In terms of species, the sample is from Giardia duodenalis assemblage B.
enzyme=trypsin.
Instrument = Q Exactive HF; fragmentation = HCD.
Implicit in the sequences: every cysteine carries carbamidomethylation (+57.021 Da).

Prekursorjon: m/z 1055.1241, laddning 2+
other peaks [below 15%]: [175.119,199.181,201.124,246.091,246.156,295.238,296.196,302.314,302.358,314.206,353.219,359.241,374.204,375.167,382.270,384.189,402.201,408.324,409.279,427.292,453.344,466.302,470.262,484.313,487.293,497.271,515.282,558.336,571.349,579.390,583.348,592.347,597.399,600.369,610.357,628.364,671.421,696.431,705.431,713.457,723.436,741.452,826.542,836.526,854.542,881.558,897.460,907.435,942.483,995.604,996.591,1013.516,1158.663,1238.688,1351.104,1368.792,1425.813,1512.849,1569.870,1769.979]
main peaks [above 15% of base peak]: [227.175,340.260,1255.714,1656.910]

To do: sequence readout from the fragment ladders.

Precursor record: m/z 1055.1241 | charge 2+ | neutral mass 2108.234 Da.

y series, reading in from the C-terminus, initial value water plus a proton (19.018):
y1 175.119: +156.101 = R
y2 246.156: +71.037 = A
y3 359.241: +113.085 = L/I
y4 487.293: +128.052 = Q
y5 558.336: +71.043 = A
y6 671.421: +113.085 = L/I
y8 881.558: +210.137 = a gap consistent with L/I + P
y9 995.604: +114.046 = N
y10 1158.663: +163.059 = Y
y11 1255.714: +97.051 = P
y12 1368.792: +113.078 = L/I
y13 1425.813: +57.021 = G
y14 1512.849: +87.036 = S
y15 1569.870: +57.021 = G
y16 1656.910: +87.040 = S
y17 1769.979: +113.069 = L/I
The whole peptide (MH+) lies 339.26 above the last y ion, matching unidentified residues

b series, N-terminal end first, starting from the mass of a proton (1.007):
b2 227.175: +226.168 = maybe L/I + L/I
b3 340.260: +113.085 = L/I
b4 453.344: +113.084 = L/I
b6 597.399: +144.055 = a gap consistent with G + S
b8 741.452: +144.053 = a gap consistent with G + S
b9 854.542: +113.090 = L/I

Sequence with mass gaps: <gap 226.168>LLSGSGLPYN<gap 210.137>LAQLAR. Mass does not tell L from I, so L stands for either.

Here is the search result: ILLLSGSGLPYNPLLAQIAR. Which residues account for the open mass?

The gap of 226.168 is IL, calculated 226.168.
The gap of 210.137 is PL, calculated 210.137.
Total: 2108.236 Da calculated, 2108.234 Da from the precursor.

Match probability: 0.99
Peak labels:
175.119 y1
199.181 a2
201.124 int. LS
227.175 b2
246.156 y2
296.196 int. LLS-18
314.206 int. LLS
340.260 b3
359.241 y3
374.204 int. LPY
375.167 int. PYN
427.292 int. LLLS
453.344 b4
487.293 y4
558.336 y5
579.390 b6-18
597.399 b6
628.364 y11^2
671.421 y6
713.457 a8
723.436 b8-18
741.452 b8
826.542 a9
836.526 b9-18
854.542 b9
881.558 y8
995.604 y9
1158.663 y10
1238.688 y11-17
1255.714 y11
1368.792 y12
1425.813 y13
1512.849 y14
1569.870 y15
1656.910 y16
1769.979 y17